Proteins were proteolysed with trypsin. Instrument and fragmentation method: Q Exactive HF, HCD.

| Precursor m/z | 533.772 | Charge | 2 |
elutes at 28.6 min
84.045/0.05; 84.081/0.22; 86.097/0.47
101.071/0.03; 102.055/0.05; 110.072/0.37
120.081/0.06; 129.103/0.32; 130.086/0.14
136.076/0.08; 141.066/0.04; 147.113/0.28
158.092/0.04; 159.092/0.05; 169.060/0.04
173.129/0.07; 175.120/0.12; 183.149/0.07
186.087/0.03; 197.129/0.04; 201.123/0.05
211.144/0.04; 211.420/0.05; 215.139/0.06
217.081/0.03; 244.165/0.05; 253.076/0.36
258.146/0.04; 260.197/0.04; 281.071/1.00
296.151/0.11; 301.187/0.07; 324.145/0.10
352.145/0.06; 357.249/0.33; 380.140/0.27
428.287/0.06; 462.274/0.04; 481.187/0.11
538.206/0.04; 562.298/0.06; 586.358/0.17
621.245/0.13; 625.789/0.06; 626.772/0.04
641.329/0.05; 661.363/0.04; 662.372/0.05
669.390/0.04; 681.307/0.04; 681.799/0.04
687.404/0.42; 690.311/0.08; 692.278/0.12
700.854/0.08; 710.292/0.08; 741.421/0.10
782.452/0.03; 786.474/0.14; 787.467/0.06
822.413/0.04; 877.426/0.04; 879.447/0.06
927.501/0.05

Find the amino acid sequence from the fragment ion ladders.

The precursor has m/z 533.772 and charge 2+, which gives a neutral mass of 1065.529 Da.

Stepping through the y ions from the C-terminus, beginning from water plus a proton (19.018):
y1 147.113: +128.095 = K
y2 260.197: +113.084 = L/I
y3 357.249: +97.052 = P
y4 428.287: +71.038 = A
y6 586.358: +158.071 = a mass that would fit A + S, or G + T
y7 687.404: +101.046 = T
y8 786.474: +99.070 = V
Difference between MH+ and the last y ion: 280.06 = an open gap

Stepping through the b ions from the N-terminus, beginning from a proton (1.007):
b? 281.071: +280.064 = an open gap
b? 380.140: +99.069 = V
b? 481.187: +101.047 = T
b? 538.206: +57.019 = G
b? 710.292: +172.086 = a mass that would fit A + T
Taking water and the last b ion from MH+ leaves 338.23 = an open gap

The complement of y 428.287 lies 101.05 from b 538.206: T

Reading, N- to C-terminus: [280.064]VTGTAPLK (unresolved stretches are given as masses). I and L are not distinguished.

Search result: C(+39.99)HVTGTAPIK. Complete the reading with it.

280.064: C(+39.99)H, 280.063 by calculation
Calculated mass 1065.528 Da; observed 1065.529 Da.

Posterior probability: 0.90
Peak labels: [(84.081, "imm. K-NH3"), (86.097, "imm. L/I"), (110.072, "imm. H"), (129.103, "y1-H2O"), (130.086, "y1-NH3"), (147.113, "y1"), (173.129, "internal-VT-CO"), (183.149, "internal-PI-CO"), (201.123, "internal-VT"), (211.144, "internal-PI"), (253.076, "a2"), (258.146, "internal-VTG"), (260.197, "y2"), (281.071, "b2"), (352.145, "a3"), (357.249, "y3"), (380.140, "b3"), (428.287, "y4"), (462.274, "y9^2+"), (481.187, "b4"), (538.206, "b5"), (586.358, "y6"), (621.245, "b6-H2O"), (669.390, "y7-H2O"), (687.404, "y7"), (692.278, "b7-H2O"), (710.292, "b7"), (786.474, "y8")]